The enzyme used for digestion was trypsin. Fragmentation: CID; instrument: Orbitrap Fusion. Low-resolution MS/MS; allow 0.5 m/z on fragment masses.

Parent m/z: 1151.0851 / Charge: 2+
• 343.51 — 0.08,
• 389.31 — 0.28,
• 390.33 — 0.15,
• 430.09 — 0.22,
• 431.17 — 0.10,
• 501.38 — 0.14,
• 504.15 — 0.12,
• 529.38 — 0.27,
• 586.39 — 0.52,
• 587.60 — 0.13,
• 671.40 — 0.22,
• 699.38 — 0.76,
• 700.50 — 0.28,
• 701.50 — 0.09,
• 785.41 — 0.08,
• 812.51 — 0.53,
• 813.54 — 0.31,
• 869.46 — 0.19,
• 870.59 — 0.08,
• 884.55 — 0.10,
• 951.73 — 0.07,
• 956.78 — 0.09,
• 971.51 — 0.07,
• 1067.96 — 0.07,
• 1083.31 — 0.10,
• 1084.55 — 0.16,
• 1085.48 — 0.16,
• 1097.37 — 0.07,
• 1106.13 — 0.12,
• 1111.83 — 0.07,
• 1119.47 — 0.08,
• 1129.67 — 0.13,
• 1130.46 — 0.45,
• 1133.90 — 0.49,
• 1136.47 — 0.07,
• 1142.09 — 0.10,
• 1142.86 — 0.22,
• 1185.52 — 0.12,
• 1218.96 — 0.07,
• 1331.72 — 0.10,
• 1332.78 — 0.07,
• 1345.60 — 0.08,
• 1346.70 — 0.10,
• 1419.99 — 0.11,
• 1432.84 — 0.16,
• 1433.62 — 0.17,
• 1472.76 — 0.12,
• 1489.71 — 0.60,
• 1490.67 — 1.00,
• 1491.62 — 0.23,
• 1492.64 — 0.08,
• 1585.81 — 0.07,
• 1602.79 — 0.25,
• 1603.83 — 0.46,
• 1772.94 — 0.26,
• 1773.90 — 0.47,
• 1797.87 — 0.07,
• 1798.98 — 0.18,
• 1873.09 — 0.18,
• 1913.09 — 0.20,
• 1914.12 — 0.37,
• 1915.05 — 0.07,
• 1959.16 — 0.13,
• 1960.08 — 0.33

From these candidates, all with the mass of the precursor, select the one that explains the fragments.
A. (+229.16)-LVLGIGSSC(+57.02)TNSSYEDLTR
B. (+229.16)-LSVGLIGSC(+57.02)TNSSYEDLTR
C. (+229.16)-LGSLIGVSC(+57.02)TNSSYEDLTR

The answer is B.

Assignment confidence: almost certain
Explained peaks:
343.51	b1
389.31	y3
430.09	b2
501.38	a3
504.15	y4
529.38	b3
586.39	b4
671.40	a5
699.38	b5
700.50	b5 iso1
812.51	b6
813.54	b6 iso1
869.46	b7
870.59	b7 iso1
956.78	b8
1084.55	y9
1142.09	precursor-H2O^2
1185.52	y10
1331.72	b11
1332.78	b11 iso1
1345.60	y11
1432.84	y12
1472.76	y13-NH3
1489.71	y13
1585.81	y14-NH3
1602.79	y14
1772.94	y16
1797.87	b15
1913.09	b16
1959.16	y18